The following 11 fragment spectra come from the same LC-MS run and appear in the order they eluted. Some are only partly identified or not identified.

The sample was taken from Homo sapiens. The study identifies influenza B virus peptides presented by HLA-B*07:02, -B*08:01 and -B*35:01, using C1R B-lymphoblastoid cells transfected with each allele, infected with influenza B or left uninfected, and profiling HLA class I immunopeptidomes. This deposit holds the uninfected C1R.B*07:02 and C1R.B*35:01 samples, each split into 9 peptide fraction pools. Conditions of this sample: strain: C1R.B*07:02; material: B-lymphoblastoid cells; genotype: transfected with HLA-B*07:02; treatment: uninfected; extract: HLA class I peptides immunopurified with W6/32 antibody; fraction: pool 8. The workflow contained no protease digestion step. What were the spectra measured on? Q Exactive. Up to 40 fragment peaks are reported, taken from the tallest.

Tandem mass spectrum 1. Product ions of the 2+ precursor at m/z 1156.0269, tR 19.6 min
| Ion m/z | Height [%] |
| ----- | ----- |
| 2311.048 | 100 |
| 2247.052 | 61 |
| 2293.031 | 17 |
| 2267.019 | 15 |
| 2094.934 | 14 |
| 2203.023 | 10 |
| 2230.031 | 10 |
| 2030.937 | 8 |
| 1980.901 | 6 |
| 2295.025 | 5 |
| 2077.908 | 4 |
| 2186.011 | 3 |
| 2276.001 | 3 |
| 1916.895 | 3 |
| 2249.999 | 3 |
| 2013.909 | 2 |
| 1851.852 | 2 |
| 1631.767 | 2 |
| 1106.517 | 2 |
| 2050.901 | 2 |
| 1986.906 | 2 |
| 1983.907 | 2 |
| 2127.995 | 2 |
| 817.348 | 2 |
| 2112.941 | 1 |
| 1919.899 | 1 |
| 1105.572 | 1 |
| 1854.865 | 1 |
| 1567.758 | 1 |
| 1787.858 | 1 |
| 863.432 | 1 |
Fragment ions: y7 = 817.35 | b7 = 863.43 | b9 = 1105.57 | b13 = 1631.77 | b15-CH4SO = 1787.86 | b15 = 1851.85 | y15 = 1854.87 | b16-CH4SO = 1916.90 | y16-CH4SO = 1919.90 | b16 = 1980.90 | y16 = 1983.91 | b17-CH4SO = 2030.94 | b17-NH3 = 2077.91 | b17 = 2094.93 | y17 = 2112.94 | b18-CH4SO = 2128.00 | prec = 2311.05
Peptide candidates:
1. TPEERHLNKM[Oxidation]QNHGYENPT, strong
PTMs: oxidation on M10; Backbone bonds with an ion: 10 of 18

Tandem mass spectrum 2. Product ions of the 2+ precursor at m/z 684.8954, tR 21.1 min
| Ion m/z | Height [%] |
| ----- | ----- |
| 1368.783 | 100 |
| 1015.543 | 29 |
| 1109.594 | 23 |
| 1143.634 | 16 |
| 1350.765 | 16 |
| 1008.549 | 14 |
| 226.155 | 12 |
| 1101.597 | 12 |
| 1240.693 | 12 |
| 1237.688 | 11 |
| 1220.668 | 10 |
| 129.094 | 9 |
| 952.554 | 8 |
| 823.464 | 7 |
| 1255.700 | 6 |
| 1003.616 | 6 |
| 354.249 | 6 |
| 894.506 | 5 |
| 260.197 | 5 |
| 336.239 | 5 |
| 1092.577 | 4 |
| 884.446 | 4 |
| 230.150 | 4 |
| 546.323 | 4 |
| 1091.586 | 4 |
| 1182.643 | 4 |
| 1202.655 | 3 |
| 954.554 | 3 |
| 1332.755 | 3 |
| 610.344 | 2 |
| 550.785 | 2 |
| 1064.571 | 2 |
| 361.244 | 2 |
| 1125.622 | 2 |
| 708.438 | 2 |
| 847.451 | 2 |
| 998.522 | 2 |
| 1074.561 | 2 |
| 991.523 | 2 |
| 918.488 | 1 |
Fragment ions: b2 = 226.16 | internal TK = 230.15 | y2 = 260.20 | b3-H2O = 336.24 | b3 = 354.25 | y3 = 361.24 | y5 = 546.32 | b12-H2O 2+ = 610.34 | b7 = 708.44 | b8 = 823.46 | y8 = 847.45 | b9 = 894.51 | y9 = 918.49 | b10-NH3 = 991.52 | y10-NH3 = 998.52 | b10 = 1008.55 | y10 = 1015.54 | b11-H2O = 1091.59 | b11-NH3 = 1092.58 | b11 = 1109.59 | y11-H2O = 1125.62 | y11 = 1143.63 | b12-NH3 = 1220.67 | b12 = 1237.69 | y12 = 1240.69 | prec = 1368.78
Peptide candidates:
1. KPKPASVDANTKL, very strong
PTMs: none; Backbone bonds with an ion: 11 of 12

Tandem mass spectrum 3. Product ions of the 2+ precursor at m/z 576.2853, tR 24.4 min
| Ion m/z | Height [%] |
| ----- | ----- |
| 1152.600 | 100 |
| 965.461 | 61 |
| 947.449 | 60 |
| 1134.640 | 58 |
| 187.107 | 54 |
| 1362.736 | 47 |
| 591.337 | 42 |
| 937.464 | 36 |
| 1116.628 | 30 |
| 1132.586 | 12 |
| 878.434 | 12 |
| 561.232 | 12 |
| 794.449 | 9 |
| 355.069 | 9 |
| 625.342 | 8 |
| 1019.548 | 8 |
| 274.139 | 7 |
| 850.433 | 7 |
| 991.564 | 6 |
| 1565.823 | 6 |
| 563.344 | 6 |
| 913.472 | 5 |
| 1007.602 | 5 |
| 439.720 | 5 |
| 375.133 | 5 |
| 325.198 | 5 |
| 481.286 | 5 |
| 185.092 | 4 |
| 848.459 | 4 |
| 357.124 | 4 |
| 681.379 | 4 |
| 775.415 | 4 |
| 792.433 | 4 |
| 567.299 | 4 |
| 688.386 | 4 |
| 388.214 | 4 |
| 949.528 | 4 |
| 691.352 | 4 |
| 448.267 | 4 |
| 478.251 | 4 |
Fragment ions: b2 = 185.09 | y2 = 187.11 | y3 = 274.14 | internal PSCS = 375.13 | b7 2+ = 388.21 | b8 2+ = 439.72 | b4 = 478.25 | y6 = 561.23 | a5 = 563.34 | b5 = 591.34 | b6 = 688.39 | b7 = 775.42 | a8 = 850.43 | b8 = 878.43 | a9 = 937.46 | b9-H2O = 947.45 | b9 = 965.46
Peptide candidates:
1. SPRHLPSCSPA, very strong
PTMs: none; Backbone bonds with an ion: 7 of 10

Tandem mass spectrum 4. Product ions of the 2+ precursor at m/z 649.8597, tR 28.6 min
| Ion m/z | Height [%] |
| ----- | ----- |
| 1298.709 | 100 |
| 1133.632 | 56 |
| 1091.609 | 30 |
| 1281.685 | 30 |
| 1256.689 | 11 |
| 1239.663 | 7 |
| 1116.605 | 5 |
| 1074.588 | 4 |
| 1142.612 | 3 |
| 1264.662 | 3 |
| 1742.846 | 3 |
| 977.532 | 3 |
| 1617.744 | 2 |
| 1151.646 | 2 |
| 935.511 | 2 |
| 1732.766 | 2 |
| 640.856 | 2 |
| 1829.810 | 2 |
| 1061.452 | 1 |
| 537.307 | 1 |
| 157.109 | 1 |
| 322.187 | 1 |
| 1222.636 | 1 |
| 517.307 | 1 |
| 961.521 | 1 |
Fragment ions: y2 = 322.19 | prec-H2O 2+ = 640.86 | b7 = 977.53 | b8-NH3 = 1116.61 | b8 = 1133.63 | y8 = 1142.61 | prec = 1298.71
Peptide candidates:
1. RPYQYLRRF, strong
PTMs: none; Backbone bonds with an ion: 3 of 8

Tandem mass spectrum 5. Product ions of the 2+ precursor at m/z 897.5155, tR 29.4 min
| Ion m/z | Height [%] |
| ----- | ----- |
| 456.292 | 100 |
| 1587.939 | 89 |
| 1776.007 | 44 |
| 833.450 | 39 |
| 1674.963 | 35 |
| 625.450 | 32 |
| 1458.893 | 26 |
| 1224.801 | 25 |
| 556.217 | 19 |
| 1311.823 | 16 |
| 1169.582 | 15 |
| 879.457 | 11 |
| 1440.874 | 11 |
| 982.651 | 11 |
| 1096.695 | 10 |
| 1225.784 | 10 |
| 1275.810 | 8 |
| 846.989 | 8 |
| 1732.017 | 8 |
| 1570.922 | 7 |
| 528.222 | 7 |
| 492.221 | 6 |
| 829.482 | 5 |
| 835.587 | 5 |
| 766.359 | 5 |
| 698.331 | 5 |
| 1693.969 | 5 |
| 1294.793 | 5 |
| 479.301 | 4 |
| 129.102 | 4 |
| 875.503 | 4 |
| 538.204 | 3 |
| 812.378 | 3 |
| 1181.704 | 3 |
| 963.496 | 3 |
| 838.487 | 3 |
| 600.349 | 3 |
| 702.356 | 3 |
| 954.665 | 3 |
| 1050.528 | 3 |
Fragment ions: internal PLFNK = 600.35 | b5 = 625.45 | y6 = 698.33 | y7 = 812.38 | b14-NH3 2+ = 829.48 | b7 = 835.59 | a8 = 954.67 | b8 = 982.65 | b9 = 1096.70 | y10 = 1169.58 | b10 = 1224.80 | b11-NH3 = 1294.79 | b11 = 1311.82 | b12-H2O = 1440.87 | b12 = 1458.89 | b13-NH3 = 1570.92 | b13 = 1587.94 | b14 = 1674.96
Peptide candidates:
1. VKRLKPLFNKSFEST, very strong
PTMs: none; Backbone bonds with an ion: 9 of 14

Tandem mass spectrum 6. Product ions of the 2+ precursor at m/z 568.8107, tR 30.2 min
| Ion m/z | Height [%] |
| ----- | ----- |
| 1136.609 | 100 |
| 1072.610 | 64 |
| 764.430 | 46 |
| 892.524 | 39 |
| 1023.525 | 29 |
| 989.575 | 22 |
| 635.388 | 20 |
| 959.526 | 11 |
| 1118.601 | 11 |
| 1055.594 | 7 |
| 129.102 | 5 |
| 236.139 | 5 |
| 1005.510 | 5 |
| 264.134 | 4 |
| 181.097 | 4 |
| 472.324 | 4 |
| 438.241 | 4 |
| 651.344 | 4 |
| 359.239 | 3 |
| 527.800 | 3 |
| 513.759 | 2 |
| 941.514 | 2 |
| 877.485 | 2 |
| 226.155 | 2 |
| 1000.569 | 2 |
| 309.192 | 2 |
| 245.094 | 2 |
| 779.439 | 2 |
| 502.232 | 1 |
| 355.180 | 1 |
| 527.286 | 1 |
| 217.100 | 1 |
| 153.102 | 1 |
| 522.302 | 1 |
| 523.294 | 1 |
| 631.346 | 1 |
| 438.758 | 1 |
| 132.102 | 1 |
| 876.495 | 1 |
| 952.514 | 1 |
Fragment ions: y1 = 132.10 | b2-CH4SO = 181.10 | a2 = 217.10 | b2 = 245.09 | b3-CH4SO = 309.19 | b3-H2O = 355.18 | y3 = 359.24 | y4 = 472.32 | b4 = 502.23 | internal PKEYI = 631.35 | y5 = 635.39 | y6 = 764.43 | y7 = 892.52 | b8-CH4SO = 941.51 | y8 = 989.58 | b8 = 1005.51 | prec = 1136.61
Peptide candidates:
1. M[Oxidation]PKEYIARL, very strong
PTMs: oxidation on M1; Backbone bonds with an ion: 7 of 8

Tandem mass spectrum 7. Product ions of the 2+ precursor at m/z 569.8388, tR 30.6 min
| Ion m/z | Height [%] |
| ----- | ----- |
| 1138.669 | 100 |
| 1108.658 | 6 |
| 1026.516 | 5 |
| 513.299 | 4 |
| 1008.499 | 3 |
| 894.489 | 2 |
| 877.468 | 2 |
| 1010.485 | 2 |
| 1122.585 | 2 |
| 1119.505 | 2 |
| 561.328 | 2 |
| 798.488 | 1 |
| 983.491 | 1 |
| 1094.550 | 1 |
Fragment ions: prec-NH3 2+ = 561.33 | y7 = 798.49 | b8-NH3 = 877.47 | b8 = 894.49 | prec = 1138.67
Peptide candidates:
1. SPRSNPVRLL, weak

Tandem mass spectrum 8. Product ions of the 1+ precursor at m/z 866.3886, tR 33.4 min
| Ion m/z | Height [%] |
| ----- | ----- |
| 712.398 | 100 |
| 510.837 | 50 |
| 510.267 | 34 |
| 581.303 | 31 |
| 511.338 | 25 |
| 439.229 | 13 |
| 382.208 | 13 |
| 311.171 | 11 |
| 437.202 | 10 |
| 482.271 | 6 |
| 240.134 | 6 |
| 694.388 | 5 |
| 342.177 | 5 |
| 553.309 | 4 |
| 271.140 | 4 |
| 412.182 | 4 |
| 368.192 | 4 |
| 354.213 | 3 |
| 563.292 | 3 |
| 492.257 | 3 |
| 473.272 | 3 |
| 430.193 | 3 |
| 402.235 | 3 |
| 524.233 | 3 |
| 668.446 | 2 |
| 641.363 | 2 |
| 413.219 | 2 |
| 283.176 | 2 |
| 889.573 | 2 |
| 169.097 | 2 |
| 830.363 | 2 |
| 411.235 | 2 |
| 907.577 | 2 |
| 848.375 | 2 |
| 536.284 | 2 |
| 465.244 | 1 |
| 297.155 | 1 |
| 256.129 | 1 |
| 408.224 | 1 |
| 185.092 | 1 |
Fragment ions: b2 = 185.09 | b3 = 256.13 | b5-H2O = 412.18 | b5 = 430.19 | y4 = 437.20 | y5 = 524.23 | prec-H2O = 848.38
Peptide candidates:
1. SPASSPSSF, strong
PTMs: none; Backbone bonds with an ion: 4 of 8

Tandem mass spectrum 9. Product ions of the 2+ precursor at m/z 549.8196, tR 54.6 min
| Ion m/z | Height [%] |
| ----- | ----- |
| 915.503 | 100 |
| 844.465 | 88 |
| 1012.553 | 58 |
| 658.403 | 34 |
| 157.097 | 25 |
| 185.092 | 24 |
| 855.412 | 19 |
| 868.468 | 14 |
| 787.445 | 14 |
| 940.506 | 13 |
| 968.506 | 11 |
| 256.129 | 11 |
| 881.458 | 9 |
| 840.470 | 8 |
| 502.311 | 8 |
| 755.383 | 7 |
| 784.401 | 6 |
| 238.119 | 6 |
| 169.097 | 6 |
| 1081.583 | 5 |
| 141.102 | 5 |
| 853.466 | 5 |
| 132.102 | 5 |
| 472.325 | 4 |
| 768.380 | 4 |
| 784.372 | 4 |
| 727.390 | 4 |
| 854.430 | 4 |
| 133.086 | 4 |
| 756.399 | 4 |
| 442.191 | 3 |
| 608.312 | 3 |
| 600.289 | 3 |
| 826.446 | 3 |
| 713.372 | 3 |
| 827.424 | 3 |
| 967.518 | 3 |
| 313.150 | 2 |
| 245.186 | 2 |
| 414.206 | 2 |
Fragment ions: y1 = 132.10 | b5 = 608.31 | a6 = 727.39 | b6 = 755.38 | a7 = 840.47 | b7 = 868.47
Peptide candidates:
1. RPEQPFIVL, strong
PTMs: none; Backbone bonds with an ion: 4 of 8
Apparently also in the isolation window: SPAGEWRALL/2 at m/z 550.30, with b2 = 185.09 | y2 = 245.19 | b3 = 256.13 | b4 = 313.15 | b5 = 442.19 | y4 = 472.33 | y5 = 658.40 | b7 = 784.37 | y6 = 787.45 | y7 = 844.47 | b8 = 855.41 | y8 = 915.50 | y9 = 1012.55

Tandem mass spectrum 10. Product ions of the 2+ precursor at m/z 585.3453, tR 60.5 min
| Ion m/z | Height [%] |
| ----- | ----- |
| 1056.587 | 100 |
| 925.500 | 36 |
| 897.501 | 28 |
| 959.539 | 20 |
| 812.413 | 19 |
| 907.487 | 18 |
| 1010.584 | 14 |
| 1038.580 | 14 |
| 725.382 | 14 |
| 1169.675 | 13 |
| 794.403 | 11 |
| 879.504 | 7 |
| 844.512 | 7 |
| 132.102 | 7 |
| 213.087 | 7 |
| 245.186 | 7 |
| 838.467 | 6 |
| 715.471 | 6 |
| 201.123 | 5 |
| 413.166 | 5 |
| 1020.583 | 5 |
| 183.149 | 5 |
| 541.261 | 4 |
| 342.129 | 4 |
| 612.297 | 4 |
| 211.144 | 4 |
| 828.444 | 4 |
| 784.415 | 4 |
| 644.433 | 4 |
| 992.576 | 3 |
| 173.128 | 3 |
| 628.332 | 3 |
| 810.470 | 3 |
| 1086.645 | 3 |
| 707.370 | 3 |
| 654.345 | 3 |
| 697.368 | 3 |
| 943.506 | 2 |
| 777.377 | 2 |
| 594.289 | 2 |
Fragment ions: y1 = 132.10 | internal LS-CO = 173.13 | a2 = 183.15 | internal LS = 201.12 | b2 = 211.14 | internal PD = 213.09 | y2 = 245.19 | internal PDE = 342.13 | internal PDEA = 413.17 | internal PDEAK = 541.26 | internal PDEAKA = 612.30 | y6 = 644.43 | b6 = 654.35 | b7-H2O = 707.37 | y7 = 715.47 | b7 = 725.38 | a8 = 810.47 | b8 = 838.47 | y8 = 844.51 | a9 = 897.50 | b9-H2O = 907.49 | b9 = 925.50 | y9 = 959.54 | a10 = 1010.58 | b10 = 1038.58 | y10 = 1056.59 | prec = 1169.68
Peptide candidates:
1. IPDEAKALSLL, very strong
PTMs: none; Backbone bonds with an ion: 10 of 10

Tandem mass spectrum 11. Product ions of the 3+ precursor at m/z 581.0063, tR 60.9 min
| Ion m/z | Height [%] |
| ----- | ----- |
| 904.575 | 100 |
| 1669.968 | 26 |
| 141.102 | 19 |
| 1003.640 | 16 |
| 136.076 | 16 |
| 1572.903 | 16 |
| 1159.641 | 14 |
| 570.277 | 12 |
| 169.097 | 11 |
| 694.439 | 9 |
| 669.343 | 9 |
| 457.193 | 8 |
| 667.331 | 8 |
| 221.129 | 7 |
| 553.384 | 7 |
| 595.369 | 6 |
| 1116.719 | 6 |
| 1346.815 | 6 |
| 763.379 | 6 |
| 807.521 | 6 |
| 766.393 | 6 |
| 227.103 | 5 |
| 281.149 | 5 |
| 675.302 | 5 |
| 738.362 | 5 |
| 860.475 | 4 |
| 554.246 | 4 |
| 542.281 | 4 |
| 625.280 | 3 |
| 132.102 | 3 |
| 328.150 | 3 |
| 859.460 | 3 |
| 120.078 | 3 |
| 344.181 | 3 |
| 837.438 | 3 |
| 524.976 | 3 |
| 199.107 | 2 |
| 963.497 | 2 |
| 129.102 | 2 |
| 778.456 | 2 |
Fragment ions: y1 = 132.10 | a2 = 141.10 | b2 = 169.10 | internal PE-CO = 199.11 | internal PE = 227.10 | internal PET = 328.15 | internal TEI = 344.18 | internal PETE = 457.19 | y14 3+ = 524.98 | internal PPETE = 554.25 | internal PETEI = 570.28 | y5 = 595.37 | b6 = 625.28 | internal PPETEI = 667.33 | internal PETEIV = 669.34 | y6 = 694.44 | b7 = 738.36 | y14-NH3 2+ = 778.46 | y7 = 807.52 | b8 = 837.44 | y8 = 904.58 | y9 = 1003.64 | y10 = 1116.72 | y12 = 1346.82 | y14 = 1572.90 | y15 = 1669.97
Peptide candidates:
1. APPETEIVPLVLRGHL, very strong
PTMs: none; Backbone bonds with an ion: 10 of 15